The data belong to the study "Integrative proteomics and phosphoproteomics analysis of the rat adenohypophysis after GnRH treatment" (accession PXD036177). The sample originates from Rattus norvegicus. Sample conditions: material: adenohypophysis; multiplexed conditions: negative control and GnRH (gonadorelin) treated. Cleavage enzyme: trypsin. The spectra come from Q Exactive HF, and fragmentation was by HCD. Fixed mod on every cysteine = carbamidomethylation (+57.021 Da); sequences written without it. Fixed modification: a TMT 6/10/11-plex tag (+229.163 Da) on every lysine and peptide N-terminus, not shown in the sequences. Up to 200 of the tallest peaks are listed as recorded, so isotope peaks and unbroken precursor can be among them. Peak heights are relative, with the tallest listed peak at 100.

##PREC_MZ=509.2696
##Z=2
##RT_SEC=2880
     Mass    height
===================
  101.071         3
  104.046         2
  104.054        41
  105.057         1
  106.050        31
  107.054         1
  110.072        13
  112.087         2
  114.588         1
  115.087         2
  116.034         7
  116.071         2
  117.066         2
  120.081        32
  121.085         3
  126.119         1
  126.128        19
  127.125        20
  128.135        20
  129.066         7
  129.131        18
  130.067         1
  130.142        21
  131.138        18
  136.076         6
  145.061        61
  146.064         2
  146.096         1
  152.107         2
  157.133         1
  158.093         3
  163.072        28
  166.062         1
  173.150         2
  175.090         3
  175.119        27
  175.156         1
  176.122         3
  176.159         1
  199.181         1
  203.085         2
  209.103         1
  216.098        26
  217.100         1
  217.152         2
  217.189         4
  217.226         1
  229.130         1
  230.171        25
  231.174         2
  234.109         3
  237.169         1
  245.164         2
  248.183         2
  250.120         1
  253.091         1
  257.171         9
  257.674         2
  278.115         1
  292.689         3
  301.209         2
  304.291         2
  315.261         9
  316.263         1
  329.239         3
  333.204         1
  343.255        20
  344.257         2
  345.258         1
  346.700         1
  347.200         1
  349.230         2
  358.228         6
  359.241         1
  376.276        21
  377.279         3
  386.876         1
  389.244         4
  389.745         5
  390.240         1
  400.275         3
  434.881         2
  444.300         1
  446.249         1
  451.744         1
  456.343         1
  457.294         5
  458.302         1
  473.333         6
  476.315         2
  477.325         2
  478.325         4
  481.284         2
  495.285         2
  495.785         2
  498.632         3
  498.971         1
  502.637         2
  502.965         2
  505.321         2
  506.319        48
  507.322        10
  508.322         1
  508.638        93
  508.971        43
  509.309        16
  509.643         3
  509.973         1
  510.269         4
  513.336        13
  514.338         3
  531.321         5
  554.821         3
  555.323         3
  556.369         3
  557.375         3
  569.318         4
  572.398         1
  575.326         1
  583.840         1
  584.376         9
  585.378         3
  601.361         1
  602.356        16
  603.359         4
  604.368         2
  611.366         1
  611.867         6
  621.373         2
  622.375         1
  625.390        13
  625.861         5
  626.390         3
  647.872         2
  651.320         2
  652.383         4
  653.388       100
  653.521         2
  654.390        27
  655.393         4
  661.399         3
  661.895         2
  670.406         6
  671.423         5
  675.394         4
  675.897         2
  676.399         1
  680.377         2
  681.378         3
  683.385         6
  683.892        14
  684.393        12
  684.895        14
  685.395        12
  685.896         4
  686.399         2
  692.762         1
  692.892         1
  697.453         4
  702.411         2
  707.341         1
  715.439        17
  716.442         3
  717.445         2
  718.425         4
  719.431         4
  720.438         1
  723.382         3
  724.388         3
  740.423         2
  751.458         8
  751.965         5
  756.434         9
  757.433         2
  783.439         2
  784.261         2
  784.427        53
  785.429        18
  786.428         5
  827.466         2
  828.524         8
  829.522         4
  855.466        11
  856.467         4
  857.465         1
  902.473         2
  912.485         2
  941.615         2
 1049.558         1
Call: IYFMAGS (high, 95%)
Elemental formula: C45[13C]4H73N8[15N]O12S
Calculated mass: 1016.5204 Da
Precursor mass error: +4.2 ppm
Share of listed intensity explained: 54%
Cleavages seen: 6 of 6
Taxon: Rattus norvegicus
Neutral mass: 1016.525 Da
Termini: one end was not made by the enzyme
Order taken from the database: none
Peaks accounted for: y(1) = 106.05, y(2) = 163.07, y(3) = 234.11, b(1) = 343.26, b(2) = 506.32, b(3) = 653.39, b(4) = 784.43, b(5) = 855.47, b(6) = 912.49, y(2)-H2O = 145.06, y(3)-H2O = 216.10, a(1) = 315.26, a(2) = 478.33, a(3) = 625.39, a(4) = 756.43, a(5) = 827.47, internal-AG-CO = 101.07, internal-AG = 129.07, internal-MA-CO = 175.09, internal-MA = 203.09, immonium M = 104.05, immonium F = 120.08, immonium Y = 136.08, tag ion = 230.17, reporter = 126.12, reporter = 126.13, reporter = 127.13, reporter = 128.14, reporter = 129.13, reporter = 130.14, reporter = 131.14, immonium M iso1 = 105.06, y(1) iso1 = 107.05, immonium F iso1 = 121.09, y(2)-H2O iso1 = 146.06, y(3)-H2O iso1 = 217.10, tag ion iso1 = 231.17, a(1) iso1 = 316.26, b(1) iso1 = 344.26, b(2) iso1 = 507.32, b(2) iso2 = 508.32, a(3) iso1 = 626.39, b(3) iso1 = 654.39, b(3) iso2 = 655.39, a(4) iso1 = 757.43, b(4) iso1 = 785.43, b(4) iso2 = 786.43, b(5) iso1 = 856.47, b(5) iso2 = 857.47